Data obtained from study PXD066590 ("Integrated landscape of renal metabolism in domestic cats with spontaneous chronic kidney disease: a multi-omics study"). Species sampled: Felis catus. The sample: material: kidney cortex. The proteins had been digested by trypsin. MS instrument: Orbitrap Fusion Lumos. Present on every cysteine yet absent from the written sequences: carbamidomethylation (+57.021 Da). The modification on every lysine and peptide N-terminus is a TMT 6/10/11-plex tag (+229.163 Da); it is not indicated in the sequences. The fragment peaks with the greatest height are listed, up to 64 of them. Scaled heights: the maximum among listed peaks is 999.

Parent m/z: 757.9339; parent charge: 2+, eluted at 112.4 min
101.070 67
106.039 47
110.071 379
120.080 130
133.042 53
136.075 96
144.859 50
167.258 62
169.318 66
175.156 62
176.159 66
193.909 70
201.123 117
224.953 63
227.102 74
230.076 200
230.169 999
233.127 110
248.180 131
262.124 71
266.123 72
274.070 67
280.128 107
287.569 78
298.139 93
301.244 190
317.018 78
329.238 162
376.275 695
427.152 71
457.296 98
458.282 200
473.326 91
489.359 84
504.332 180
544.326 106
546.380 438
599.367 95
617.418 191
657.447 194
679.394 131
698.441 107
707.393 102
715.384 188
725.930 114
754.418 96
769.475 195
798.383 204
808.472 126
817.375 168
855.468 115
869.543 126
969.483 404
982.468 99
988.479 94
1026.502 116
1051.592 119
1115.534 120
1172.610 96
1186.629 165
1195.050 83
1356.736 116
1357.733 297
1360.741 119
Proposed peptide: VQSYFDGIK - 99%
Modified residues: only the fixed ones
Elemental formula: C65[13C]8H113N13[15N]2O19
Theoretical neutral mass: 1513.8546 Da
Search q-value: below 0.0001
From protein: Presenilin-associated rhomboid-like protein, mitochondrial (PARL, A0ABI7XTZ3)
Location: 128-136
Species: Felis catus
Residues the ladder does not order: F5-D6
Fragment ions:
| m/z | ion |
|---|---|
| 376.275 | y1 |
| 489.359 | y2 |
| 546.380 | y3 |
| 808.472 | y5 |
| 1186.629 | y8 |
| 329.238 | b1 |
| 457.296 | b2 |
| 544.326 | b3 |
| 707.393 | b4 |
| 969.483 | b6 |
| 1026.502 | b7 |
| 301.244 | a1 |
| 679.394 | a4 |
| 101.070 | imm(Q) |
| 120.080 | imm(F) |
| 136.075 | imm(Y) |
| 230.169 | intact tag |